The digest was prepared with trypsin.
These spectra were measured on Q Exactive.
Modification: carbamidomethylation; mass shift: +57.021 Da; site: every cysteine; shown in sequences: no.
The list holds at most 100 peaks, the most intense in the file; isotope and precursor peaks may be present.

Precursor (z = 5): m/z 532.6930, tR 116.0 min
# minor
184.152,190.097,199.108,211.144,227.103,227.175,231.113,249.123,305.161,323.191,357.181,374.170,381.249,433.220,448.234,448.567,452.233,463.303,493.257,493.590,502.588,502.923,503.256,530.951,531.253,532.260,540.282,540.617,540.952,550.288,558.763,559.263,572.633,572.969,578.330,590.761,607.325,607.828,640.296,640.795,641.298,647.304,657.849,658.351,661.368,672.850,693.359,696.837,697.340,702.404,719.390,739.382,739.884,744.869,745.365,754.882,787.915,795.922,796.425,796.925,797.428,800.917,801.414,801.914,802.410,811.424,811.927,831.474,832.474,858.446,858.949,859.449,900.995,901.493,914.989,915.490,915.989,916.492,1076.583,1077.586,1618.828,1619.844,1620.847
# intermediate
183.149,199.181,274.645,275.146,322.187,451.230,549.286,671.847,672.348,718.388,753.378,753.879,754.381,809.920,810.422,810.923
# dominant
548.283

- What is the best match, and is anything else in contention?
  IIVHDDRLNHEYLPILGLPEFR (prob. 0.99)

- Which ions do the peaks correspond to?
  548.283 y4, 809.920 b13++, 810.422 b13++ 13C, 322.187 y2, 753.378 b12++, 274.645 y4++, 753.879 b12++ 13C, 549.286 y4 13C, 671.847 b11++, 451.230 y3, 810.923 b13++ 13C2, 672.348 b11++ 13C, 754.381 b12++ 13C2, 718.388 y6, 183.149 LP-CO internal, 275.146 y4++ 13C, 199.181 a2, 227.175 b2, 227.103 PE internal, 914.989 b15++, 323.191 y2 13C, 719.390 y6 13C, 199.108 PE-CO internal, 915.490 b15++ 13C, 305.161 y2-NH3, 502.923 b12+++ 13C, 811.424 b13++ 13C3, 672.850 b11++ 13C2, 858.446 b14++, 754.882 b12++ 13C3, 550.288 y4 13C2, 452.233 y3 13C, 502.588 b12+++, 915.989 b15++ 13C2, 858.949 b14++ 13C, 801.414 b13-NH3++, 607.325 b10++, 211.144 LP internal, 859.449 b14++ 13C2, 540.617 b13+++ 13C, 578.330 b5, 607.828 b10++ 13C, 503.256 b12+++ 13C2, 433.220 y3-H2O, 540.282 b13+++, 572.633 b14+++, 800.917 b13-H2O++, 1076.583 b9, 801.914 b13-NH3++ 13C, 448.567 b11+++ 13C, 831.474 y7, 381.249 PILG internal, 374.170 PEF internal, 1618.828 b13, 744.869 b12-NH3++, 1619.844 b13 13C, 916.492 b15++ 13C3, 1077.586 b9 13C, 448.234 b11+++, 832.474 y7 13C, 540.952 b13+++ 13C2, 572.969 b14+++ 13C, 661.368 y5, 802.410 b13-NH3++ 13C2, 184.152 LP-CO internal 13C, 1620.847 b13 13C2, 463.303 b4, 693.359 b6

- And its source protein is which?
  Aspartate aminotransferase (got1, A0A8C4GSH3), residues 63 to 84.

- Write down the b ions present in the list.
  b2, b4, b5, b6, b9, b10, b11, b12, b13, b14 and b15.